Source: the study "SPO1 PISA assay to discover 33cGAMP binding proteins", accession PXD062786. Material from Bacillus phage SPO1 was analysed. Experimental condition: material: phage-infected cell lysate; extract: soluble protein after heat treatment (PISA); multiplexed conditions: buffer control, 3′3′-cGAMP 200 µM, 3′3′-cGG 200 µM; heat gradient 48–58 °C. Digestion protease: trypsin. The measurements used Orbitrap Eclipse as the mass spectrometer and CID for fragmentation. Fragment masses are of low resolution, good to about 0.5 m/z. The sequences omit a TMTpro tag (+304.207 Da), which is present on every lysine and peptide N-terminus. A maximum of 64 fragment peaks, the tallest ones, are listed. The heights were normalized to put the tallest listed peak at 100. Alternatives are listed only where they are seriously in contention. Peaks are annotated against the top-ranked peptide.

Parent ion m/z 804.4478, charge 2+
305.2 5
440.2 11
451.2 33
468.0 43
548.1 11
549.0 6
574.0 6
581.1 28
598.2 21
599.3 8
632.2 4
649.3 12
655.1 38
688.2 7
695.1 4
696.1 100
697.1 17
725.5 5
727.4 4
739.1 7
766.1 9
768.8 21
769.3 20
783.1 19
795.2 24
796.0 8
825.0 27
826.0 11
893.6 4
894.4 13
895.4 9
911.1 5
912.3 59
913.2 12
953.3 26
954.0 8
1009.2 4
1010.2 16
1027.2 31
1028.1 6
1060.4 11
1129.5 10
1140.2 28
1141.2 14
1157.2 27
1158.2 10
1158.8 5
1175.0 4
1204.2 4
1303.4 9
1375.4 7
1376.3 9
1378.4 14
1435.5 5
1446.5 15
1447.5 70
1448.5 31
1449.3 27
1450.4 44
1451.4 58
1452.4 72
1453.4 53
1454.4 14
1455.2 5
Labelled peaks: 451.2 = y1 +K; 598.2 = y2 +F; 655.1 = y3 +G; 783.1 = y4 +Q; 912.3 = y5 +E; 1027.2 = y6 +D; 468.0 = b1 +Y; 581.1 = b2 +L; 696.1 = b3 +D; 825.0 = b4 +E; 953.3 = b5 +Q; 1010.2 = b6 +G; 1157.2 = b7 +F; 766.1 = y4-NH3; 1009.2 = y6-H2O; 440.2 = a1; 1140.2 = y7 or b7-NH3; 795.2 = precursor-H2O^2+; 599.3 = y2 isotope; 697.1 = b3 isotope; 826.0 = b4 isotope; 913.2 = y5 isotope; 1028.1 = y6 isotope; 1158.2 = b7 isotope
Possible sequences:
  YLDEQGFK, confident
Mass error: -2.6 ppm; Measured neutral mass: 1606.881 Da; Order taken from the database: none